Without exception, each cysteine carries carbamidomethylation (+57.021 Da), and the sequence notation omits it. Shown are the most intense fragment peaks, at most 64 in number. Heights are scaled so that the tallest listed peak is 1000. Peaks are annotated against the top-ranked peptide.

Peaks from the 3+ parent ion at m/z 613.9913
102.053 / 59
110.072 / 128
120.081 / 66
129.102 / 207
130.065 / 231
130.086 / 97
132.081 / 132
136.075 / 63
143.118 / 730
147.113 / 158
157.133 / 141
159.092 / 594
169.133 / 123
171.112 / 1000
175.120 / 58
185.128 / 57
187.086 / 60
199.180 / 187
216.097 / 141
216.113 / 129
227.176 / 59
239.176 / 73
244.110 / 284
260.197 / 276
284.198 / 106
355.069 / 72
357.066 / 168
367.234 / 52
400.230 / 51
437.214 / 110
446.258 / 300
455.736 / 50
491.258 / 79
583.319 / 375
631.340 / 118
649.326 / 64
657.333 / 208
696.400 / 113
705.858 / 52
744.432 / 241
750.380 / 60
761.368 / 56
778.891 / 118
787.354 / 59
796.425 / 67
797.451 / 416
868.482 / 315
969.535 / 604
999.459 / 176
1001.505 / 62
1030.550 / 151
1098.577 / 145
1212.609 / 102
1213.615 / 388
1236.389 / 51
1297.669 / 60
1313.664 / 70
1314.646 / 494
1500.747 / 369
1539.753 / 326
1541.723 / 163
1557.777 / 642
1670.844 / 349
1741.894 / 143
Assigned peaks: 147.113 (y_1 +K); 260.197 (y_2 +L); 446.258 (y_4 +GE); 583.319 (y_5 +H); 696.400 (y_6 +L); 797.451 (y_7 +T); 868.482 (y_8 +A); 969.535 (y_9 +T); 1098.577 (y_10 +E); 1212.609 (y_11 +N); 1313.664 (y_12 +T); 657.333 (y_12++); 750.380 (y_13++ +W); 778.891 (y_14++ +G); 171.112 (b_2 +VA); 284.198 (b_3 +L); 129.102 (y_1-H2O); 130.086 (y_1-NH3); 1539.753 (y_14-NH3); 143.118 (a_2); 157.133 (int. AL-CO); 185.128 (int. AL); 216.097 (int. TN); 437.214 (int. LHGE); 102.053 (immonium E); 110.072 (immonium H); 159.092 (immonium W)
Likeliest peptide: VALGWTNETATLHGELK [very strong, 99%]
Molecular formula: C82H130N22O26; Share of listed intensity explained: 55%; Backbone bonds with an ion: 14 of 16; Precursor neutral mass: 1838.952 Da; Residues whose order the peaks leave open: V1-A2, G14-E15

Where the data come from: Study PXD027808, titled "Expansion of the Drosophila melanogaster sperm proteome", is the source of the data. Organism(s): Drosophila melanogaster. Proteomic analysis of sperm isolated from seminal vesicles of Drosophila melanogaster males to expand the sperm proteome. Sperm came from 7-day-old virgin and mated males, about 300 males pooled per replicate, with two biological replicates per condition planned. Conditions of this sample: strain: w1118; material: sperm from seminal vesicles; time: 7 days old; medium: cornmeal medium. The digest was prepared with trypsin. The mass spectrometer used for acquisition was Q Exactive.